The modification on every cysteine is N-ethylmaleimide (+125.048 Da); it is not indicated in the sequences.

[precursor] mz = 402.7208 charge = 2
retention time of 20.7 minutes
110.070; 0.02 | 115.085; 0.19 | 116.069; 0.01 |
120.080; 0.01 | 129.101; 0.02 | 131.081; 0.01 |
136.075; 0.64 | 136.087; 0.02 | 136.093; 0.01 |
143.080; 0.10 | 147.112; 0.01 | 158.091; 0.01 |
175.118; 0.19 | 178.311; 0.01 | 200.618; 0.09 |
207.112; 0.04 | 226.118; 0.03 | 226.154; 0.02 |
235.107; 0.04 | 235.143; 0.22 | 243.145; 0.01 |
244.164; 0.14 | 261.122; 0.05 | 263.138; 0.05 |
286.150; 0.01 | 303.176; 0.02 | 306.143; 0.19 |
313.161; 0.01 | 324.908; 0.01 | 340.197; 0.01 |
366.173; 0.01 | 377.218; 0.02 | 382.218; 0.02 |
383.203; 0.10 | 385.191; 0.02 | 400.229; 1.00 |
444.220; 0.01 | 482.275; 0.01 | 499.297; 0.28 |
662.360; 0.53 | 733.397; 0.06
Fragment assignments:
175.12: y1 +R
303.18: y2 +Q
400.23: y3 +P
499.30: y4 +V
662.36: y5 +Y
733.40: y6 +A
143.08: b2 +AA
306.14: b3 +Y
158.09: y1-NH3
286.15: y2-NH3
382.22: y3-H2O
383.20: y3-NH3
482.28: y4-NH3
115.09: a2
207.11: int(AY-CO)
226.12: int(PQ)
235.11: int(AY)
235.14: int(YV-CO)
263.14: int(YV)
136.08: Y immonium
Proposed peptide: AAYVPQR (confident)
Mods: none | Molecular formula: C36H57N11O10 | Monoisotopic mass: 803.4290 Da | Matched intensity: 87% | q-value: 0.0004

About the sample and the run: Species in the dataset: Yarrowia lipolytica and Rhodotorula toruloides. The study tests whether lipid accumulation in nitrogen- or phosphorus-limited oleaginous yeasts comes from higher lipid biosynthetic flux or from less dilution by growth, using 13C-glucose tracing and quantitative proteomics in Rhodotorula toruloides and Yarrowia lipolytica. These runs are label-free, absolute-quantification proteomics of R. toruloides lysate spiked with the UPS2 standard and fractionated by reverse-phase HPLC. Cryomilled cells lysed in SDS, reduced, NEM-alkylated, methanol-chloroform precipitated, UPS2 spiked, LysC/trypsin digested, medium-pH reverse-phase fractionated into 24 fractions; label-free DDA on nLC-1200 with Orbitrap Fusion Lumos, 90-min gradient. Sample details: strain: IFO0880; material: cells; method: label-free data-dependent acquisition, Orbitrap Fusion Lumos. The digestion used trypsin. The technique used to fragment the peptides was HCD.